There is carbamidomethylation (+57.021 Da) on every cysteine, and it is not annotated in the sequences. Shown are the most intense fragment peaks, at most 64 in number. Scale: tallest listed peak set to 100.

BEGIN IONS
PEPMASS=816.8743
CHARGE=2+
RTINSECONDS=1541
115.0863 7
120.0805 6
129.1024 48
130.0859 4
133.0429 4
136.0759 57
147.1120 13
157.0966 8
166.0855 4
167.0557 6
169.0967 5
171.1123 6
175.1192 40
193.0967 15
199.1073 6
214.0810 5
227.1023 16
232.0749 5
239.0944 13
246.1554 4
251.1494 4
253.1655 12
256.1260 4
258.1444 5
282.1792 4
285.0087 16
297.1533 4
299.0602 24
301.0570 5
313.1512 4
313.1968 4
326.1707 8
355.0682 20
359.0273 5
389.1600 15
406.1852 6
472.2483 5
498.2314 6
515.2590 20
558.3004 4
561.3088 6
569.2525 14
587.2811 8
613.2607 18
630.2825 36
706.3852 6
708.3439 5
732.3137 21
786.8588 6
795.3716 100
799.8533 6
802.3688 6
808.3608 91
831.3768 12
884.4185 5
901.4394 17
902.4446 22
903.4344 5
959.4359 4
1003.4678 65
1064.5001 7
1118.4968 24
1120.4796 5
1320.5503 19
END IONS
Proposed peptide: [Carbamyl]-LRSDDTAVYYCAR [0.99]
Mods: carbamylation on the N-terminus; Molecular formula: C68H105N21O24S; Explained intensity: 58%; Neutral mass: 1631.734 Da
Marked peaks:
- y1, 175.1192
- y2, 246.1554
- y3, 406.1852
- y4, 569.2525
- y5, 732.3137
- y6, 831.3768
- y8, 1003.4678
- y9, 1118.4968
- y11, 1320.5503
- b1, 157.0966
- b2, 313.1968
- b4, 515.2590
- b5, 630.2825
- b7, 802.3688
- b8, 901.4394
- b9, 1064.5001
- y3-NH3, 389.1600
- b4-NH3, 498.2314
- b5-NH3, 613.2607
- b8-NH3, 884.4185
- a1, 129.1024
- precursor-NH3++, 808.3608
- internal AV, 171.1123
- internal CA, 232.0749
- immonium C(cam), 133.0429
- immonium Y, 136.0759

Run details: Organism of origin: Homo sapiens. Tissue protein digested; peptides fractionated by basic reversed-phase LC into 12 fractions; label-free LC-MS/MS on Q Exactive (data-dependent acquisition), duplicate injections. Conditions of this sample: material: lung tissue; clinical group: lung squamous cell carcinoma tumor; method: label-free LC-MS/MS, Q Exactive, basic reversed-phase fractionation; fraction: bRPLC fraction 08. The protease used was trypsin. These are HCD spectra.